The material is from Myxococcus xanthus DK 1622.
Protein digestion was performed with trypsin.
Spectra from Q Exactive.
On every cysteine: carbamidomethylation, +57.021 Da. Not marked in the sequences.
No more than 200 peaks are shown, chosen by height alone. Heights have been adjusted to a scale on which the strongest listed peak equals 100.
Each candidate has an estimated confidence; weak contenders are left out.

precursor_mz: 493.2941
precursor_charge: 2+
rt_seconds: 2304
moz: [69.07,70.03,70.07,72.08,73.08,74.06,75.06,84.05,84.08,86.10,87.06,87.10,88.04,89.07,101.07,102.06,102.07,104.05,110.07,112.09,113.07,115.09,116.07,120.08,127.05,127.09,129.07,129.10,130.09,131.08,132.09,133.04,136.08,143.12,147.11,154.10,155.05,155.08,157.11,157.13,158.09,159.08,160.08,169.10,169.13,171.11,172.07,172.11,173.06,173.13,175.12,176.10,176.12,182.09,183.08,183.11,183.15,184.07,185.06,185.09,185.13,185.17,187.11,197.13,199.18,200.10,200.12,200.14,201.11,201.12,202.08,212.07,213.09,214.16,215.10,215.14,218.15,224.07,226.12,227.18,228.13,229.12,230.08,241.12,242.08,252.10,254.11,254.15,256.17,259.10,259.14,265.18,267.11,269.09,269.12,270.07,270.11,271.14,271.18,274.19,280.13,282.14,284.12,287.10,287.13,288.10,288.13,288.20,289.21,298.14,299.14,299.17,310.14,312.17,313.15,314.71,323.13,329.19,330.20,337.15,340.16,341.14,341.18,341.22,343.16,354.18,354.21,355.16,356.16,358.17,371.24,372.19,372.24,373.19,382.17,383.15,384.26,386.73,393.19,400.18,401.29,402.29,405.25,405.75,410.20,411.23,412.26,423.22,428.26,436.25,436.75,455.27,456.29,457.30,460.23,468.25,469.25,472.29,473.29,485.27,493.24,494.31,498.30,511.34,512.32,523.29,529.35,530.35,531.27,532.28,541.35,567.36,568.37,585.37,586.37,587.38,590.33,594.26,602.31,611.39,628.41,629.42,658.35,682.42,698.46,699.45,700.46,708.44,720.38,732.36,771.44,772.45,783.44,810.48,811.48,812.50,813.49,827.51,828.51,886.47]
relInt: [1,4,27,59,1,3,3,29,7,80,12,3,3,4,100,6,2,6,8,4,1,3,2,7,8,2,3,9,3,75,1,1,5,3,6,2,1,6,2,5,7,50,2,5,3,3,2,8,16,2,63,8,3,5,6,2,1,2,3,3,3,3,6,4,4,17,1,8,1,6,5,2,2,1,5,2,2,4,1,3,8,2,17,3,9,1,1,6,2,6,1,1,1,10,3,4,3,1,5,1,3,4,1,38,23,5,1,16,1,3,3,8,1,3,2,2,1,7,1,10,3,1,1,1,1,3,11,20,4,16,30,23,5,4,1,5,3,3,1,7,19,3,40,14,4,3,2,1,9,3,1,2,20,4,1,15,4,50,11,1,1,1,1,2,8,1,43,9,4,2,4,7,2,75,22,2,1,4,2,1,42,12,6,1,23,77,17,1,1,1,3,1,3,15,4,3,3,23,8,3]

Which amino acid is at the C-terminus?
Arginine, symbol R.

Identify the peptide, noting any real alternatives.
SAQAVQLLR, probability 99%

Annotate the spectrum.
y1 +R 175.12
y2 +L 288.20
y3 +L 401.29
y4 +Q 529.35
y4²⁺ 265.18
y5 +V 628.41
y5²⁺ 314.71
y6 +A 699.45
y7 +Q 827.51
b2 +SA 159.08
b3 +Q 287.13
b4 +A 358.17
y1-H2O 157.11
y1-NH3 158.09
y2-NH3 271.18
y3-NH3 384.26
y4-H2O 511.34
y4-NH3 512.32
y5-NH3 611.39
y6-NH3 682.42
y7-NH3 810.48
b3-H2O 269.12
b3-NH3 270.11
b4-H2O 340.16
b4-NH3 341.14
a2 131.08
a3 259.14
internal-AV-CO 143.12
internal-AV 171.11
internal-AQ-CO 172.11
internal-LL-CO 199.18
internal-AQ 200.10
internal-VQ-CO 200.14
internal-LL 227.18
internal-VQ 228.13
internal-AQA 271.14
internal-QAV 299.17
internal-VQL 341.22
internal-AVQL 412.26
Imm-V 72.08
Imm-Q-NH3 84.05
Imm-L/I 86.10
Imm-Q 101.07
Imm-R-NH3 112.09
Imm-V 13C 73.08
Imm-L/I 13C 87.10
Imm-Q 13C 102.07
a2 13C 132.09
b2 13C 160.08
y1 13C 176.12
internal-AQ 13C 201.11
y2 13C 289.21
y3 13C 402.29
y4 13C 530.35
y5 13C 629.42
y6 13C 700.46
y7-NH3 13C 811.48
y7 13C 828.51
Likely also present: IREVLDGVSNSMR, charge 3, m/z 492.59; its peaks: y3 393.19, b4 498.30, y5 594.26, b7 783.44